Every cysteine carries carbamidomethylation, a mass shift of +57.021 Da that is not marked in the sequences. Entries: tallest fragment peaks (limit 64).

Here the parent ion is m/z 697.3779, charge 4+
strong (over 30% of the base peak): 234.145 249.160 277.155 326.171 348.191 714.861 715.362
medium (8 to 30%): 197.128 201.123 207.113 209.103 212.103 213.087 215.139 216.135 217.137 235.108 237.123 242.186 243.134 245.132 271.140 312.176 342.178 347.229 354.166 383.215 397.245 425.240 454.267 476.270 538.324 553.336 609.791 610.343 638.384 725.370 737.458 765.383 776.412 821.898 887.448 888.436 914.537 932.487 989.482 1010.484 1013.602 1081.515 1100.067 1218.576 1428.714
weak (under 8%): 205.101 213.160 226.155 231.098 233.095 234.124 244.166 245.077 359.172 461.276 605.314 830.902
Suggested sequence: IYALKPDLVLMTPLHANQYEELSK 99%
Mods: none
Elemental formula: C128H204N30O37S
Monoisotopic mass: 2785.4724 Da
Precursor error: +3.6 ppm
Residues whose order the peaks leave open: I1-Y2, K5-L8, P13-L14, N17-Y19, S23-K24
Fragment annotation: 249.160 = a2, 234.145 = y2, 326.171 = internal PDL, 277.155 = b2, 715.362 = y12++ isotope, 714.861 = y12++, 348.191 = b3, 213.087 = internal PD, 609.791 = y10++, 215.139 = internal EL-CO, 765.383 = y13++, 914.537 = b8, 1081.515 = y9, 347.229 = y3, 217.137 = internal LM-CO, 242.186 = internal LK, 425.240 = internal PDLV, 454.267 = internal LKPD, 235.108 = internal YA, 887.448 = y15++, 1013.602 = b9, 245.132 = internal LM, 1010.484 = y8, 1218.576 = y10, 476.270 = y4, 201.123 = internal LS, 1428.714 = y12, 538.324 = internal PDLVL, 216.135 = y2-H2O, 207.113 = internal YA-CO, 821.898 = y14-H2O++, 243.134 = internal EL, 209.103 = internal HA, 213.160 = internal LV, 205.101 = internal MT-CO, 233.095 = internal MT, 461.276 = b4, 226.155 = internal KP, 830.902 = y14++, 605.314 = y5
Probably co-isolated: APNFTELYYTYDNIAHR, charge 3, m/z 696.67; its peaks: 312.176 = y2, 383.215 = y3, 610.343 = y5, 725.370 = y6, 888.436 = y7, 989.482 = y8

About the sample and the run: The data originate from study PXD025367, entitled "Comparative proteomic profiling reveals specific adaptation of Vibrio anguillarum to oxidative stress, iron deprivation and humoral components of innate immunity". Taxonomy: Vibrio anguillarum. Digestion enzyme: trypsin. Setup: Q Exactive, HCD.